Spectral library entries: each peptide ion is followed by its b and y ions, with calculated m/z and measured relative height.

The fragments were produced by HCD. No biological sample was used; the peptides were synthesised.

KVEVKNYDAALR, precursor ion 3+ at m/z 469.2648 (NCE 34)
(175.119 56) y1
(228.171 22) b2
(288.203 16) y2
(349.713 4) b6²⁺
(357.213 11) b3
(359.240 33) y3
(430.277 100) y4
(456.282 11) b4
(475.756 33) y8²⁺
(488.759 4) b8²⁺
(525.291 16) y9²⁺
(545.304 67) y5
(584.377 7) b5
(589.812 9) y10²⁺
(639.346 18) y11²⁺
(708.367 42) y6
(822.410 42) y7
(950.505 11) y8
(1049.574 4) y9

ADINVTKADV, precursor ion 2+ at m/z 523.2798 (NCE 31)
(118.086 14) y1
(187.071 31) b2
(233.113 11) y2
(300.155 15) b3
(304.150 3) y3
(414.198 17) b4
(430.248 12) y8²⁺
(432.245 32) y4
(513.267 15) b5
(533.293 100) y5
(632.361 58) y6
(742.409 8) b7
(746.404 92) y7
(813.446 6) b8
(859.488 14) y8
(928.473 14) b9
(974.515 5) y9

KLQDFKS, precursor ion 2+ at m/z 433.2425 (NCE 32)
(106.050 29) y1
(234.145 50) y2
(242.186 21) b2
(370.245 36) b3
(381.213 64) y3
(485.272 100) b4
(496.240 29) y4
(632.340 57) b5
(737.383 43) y6
(760.435 7) b6

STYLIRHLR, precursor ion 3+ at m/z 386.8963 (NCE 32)
(175.119 25) y1
(189.087 9) b2
(288.203 4) y2
(291.185 3) y4²⁺
(347.727 15) y5²⁺
(404.269 43) y6²⁺
(425.262 12) y3
(485.801 100) y7²⁺
(536.325 24) y8²⁺